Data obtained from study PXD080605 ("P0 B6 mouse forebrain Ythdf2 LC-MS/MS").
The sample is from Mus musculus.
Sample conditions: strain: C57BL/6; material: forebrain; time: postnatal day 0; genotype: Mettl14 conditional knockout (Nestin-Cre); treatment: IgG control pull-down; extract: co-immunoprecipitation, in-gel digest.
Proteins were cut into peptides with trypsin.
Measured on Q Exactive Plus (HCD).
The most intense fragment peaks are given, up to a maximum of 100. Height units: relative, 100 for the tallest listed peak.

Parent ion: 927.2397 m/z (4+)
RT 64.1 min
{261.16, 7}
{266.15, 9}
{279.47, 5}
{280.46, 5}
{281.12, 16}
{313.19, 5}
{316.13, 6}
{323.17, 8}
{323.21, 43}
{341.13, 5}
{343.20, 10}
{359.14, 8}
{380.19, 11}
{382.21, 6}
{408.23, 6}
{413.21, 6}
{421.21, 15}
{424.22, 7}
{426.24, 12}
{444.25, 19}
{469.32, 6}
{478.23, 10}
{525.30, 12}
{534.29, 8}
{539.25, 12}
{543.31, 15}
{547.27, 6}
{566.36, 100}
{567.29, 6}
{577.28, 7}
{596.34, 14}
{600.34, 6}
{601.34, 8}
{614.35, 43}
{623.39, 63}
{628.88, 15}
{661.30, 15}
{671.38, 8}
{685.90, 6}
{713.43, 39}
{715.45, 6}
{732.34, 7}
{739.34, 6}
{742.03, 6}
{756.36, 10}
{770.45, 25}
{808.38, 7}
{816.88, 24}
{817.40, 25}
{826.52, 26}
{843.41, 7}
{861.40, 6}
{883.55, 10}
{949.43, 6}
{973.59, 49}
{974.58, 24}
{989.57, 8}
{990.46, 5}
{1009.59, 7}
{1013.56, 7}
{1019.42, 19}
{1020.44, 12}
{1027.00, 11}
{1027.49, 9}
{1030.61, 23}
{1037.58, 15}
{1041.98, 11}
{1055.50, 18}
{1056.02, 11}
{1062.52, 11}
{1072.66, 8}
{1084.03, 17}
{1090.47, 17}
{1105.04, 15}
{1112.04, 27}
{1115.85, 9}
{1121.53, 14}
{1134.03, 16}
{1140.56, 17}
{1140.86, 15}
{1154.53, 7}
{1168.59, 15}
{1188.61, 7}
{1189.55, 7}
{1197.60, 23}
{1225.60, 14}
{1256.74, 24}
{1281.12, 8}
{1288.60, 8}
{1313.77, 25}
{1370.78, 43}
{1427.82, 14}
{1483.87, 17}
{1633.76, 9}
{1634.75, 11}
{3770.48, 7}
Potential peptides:
1. VDKTVAPSTC[Carbamidomethyl]SKPTC[Carbamidomethyl]PPPE[Carbamidomethyl]LLGGPSVFIFPPKPK (moderate, 70%)
Observed mass: 3704.930 Da
Peaks accounted for: 261.16 is internal-FI, 313.19 is internal-SKP, 323.21 is internal-PPK, 341.13 is internal-PTC[Carbamidomethyl]-18, 343.20 is b3, 359.14 is internal-PTC[Carbamidomethyl], 408.23 is internal-FIF, 426.24 is b4-18, 444.25 is b4, 469.32 is y4, 478.23 is internal-PPPE[Carbamidomethyl], 525.30 is b5-18, 543.31 is b5, 566.36 is y5, 577.28 is b16(3+), 596.34 is b6-18, 614.35 is b6, 628.88 is y11(2+), 661.30 is internal-PSTC[Carbamidomethyl]SK, 685.90 is y13(2+), 713.43 is y6, 808.38 is b15-17(2+), 816.88 is b15(2+), 817.40 is b23(3+), 826.52 is y7, 973.59 is y8, 1037.58 is y19(2+), 1055.50 is b19(2+), 1072.66 is y9, 1112.04 is b20(2+), 1168.59 is b21(2+), 1225.60 is b23(2+), 1256.74 is y11, 1313.77 is y12, 1370.78 is y13, 1483.87 is y14